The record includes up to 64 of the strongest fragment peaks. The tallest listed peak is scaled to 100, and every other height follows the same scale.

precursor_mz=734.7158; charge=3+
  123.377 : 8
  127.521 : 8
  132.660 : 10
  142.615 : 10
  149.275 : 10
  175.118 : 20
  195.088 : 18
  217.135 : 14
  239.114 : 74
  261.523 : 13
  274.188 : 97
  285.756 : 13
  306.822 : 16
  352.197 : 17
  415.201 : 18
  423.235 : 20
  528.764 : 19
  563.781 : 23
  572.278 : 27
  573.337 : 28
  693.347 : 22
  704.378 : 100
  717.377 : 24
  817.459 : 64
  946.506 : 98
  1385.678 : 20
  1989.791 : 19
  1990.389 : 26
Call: THLAPHGDLNSLEIMALDVR (confidence 99%)
Modified residues: none | Chemical formula: C95H156N28O30S | Share of listed intensity explained: 77% | Cleavages seen: 12 of 19 | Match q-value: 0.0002 | Protein: Nuclear pore complex protein Nup133 (LOC113492995, A0A7E5VE26)
Assignments:
175.118 y(1)
195.088 internal HG
239.114 b(2)
274.188 y(2)
352.197 b(3)
415.201 b(8)^2
423.235 b(4)
528.764 b(10)^2
572.278 b(11)^2
573.337 y(5)
693.347 b(13)^2
704.378 y(6)
817.459 y(7)
946.506 y(8)
1385.678 b(13)

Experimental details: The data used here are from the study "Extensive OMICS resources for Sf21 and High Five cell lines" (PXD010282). Species in the dataset: Spodoptera frugiperda and Trichoplusia ni. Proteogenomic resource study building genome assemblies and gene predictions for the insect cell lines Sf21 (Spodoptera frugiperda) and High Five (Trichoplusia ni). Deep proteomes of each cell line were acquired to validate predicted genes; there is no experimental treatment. Sample details: strain: High Five; material: cells; extract: tryptic peptides, high pH reversed-phase prefractionated; method: MaxQuant Andromeda peak list, HCD FTMS. Digestion enzyme: trypsin. Processing: isotope clusters collapsed and converted to charge 1; other peaks left as measured.